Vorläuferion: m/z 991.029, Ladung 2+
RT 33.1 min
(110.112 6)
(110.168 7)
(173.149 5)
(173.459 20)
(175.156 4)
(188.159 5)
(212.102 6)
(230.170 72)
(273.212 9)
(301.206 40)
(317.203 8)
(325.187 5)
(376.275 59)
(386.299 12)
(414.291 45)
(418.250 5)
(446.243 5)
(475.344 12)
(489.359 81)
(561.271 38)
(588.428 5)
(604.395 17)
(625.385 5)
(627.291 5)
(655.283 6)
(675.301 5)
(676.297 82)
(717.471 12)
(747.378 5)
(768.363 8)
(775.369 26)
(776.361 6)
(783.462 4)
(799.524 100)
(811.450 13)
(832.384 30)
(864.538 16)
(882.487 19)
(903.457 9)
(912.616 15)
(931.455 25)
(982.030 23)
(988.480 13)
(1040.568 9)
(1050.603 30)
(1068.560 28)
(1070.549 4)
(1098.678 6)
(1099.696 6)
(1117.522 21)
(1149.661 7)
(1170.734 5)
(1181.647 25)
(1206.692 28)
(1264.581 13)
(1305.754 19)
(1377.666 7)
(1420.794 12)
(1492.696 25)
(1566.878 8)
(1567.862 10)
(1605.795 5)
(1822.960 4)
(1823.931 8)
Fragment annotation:
  376.275 y1 +K(+229.16)
  489.359 y2 +L
  604.395 y3 +D
  717.471 y4 +L
  864.538 y5 +F
  1050.603 y7 +GE
  1149.661 y8 +V
  1206.692 y9 +G
  1305.754 y10 +V
  1420.794 y11 +D
  317.203 b1 +(+229.16)-S
  446.243 b2 +E
  561.271 b3 +D
  676.297 b4 +D
  775.369 b5 +V
  832.384 b6 +G
  931.455 b7 +V
  988.480 b8 +G
  1117.522 b9 +E
  1264.581 b10 +F
  1377.666 b11 +L
  1492.696 b12 +D
  1605.795 b13 +L
  418.250 a2
  903.457 a7
  982.030 precursor-H2O++
  230.170 cleaved tag
Candidate: (+229.16)-SEDDVGVGEFLDLK(+229.16)
Estimated probability: 99%
Theoretical neutral mass: 1980.0457 Da
Explained intensity: 59%
Order taken from the database: none

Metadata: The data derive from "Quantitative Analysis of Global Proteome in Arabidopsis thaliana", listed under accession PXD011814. This one is from Arabidopsis thaliana. Liquid nitrogen grinding, urea lysis, TCA precipitation, trypsin digestion, TMT 6-plex labelling, high pH RP-HPLC into 18 fractions, nanoLC-MS/MS on Q Exactive with EASY-nLC 1000. The sample: material: seedling. The enzyme used for digestion was trypsin. Instrument used: Q Exactive. Fragmentation used: HCD.